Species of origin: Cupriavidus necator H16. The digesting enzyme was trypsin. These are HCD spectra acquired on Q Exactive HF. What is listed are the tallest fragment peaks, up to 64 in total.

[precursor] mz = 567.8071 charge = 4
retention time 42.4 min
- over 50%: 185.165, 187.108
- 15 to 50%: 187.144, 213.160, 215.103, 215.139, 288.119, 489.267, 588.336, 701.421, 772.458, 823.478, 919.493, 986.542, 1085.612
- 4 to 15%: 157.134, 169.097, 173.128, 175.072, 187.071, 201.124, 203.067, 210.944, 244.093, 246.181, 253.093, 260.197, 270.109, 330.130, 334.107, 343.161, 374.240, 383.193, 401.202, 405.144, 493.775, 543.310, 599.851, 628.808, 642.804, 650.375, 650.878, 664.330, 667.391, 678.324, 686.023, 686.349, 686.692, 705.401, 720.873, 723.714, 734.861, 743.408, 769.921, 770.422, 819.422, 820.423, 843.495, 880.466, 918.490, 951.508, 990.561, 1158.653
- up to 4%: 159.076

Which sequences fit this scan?
- VLSDMAIHDKPAFAAIVN(deam)QVK | 98%

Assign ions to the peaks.
185.165: a2, 213.160: b2, 246.181: y2, 334.107: int SDM, 343.161: int VN(deam)Q, 374.240: y3, 405.144: int SDMA, 489.267: y4, 588.336: y5, 686.023: y19+++, 701.421: y6, 723.714: y20+++, 769.921: y14++, 770.422: y14++ isotope, 772.458: y7, 843.495: y8, 918.490: y17-H2O++, 990.561: y9, 1158.653: y11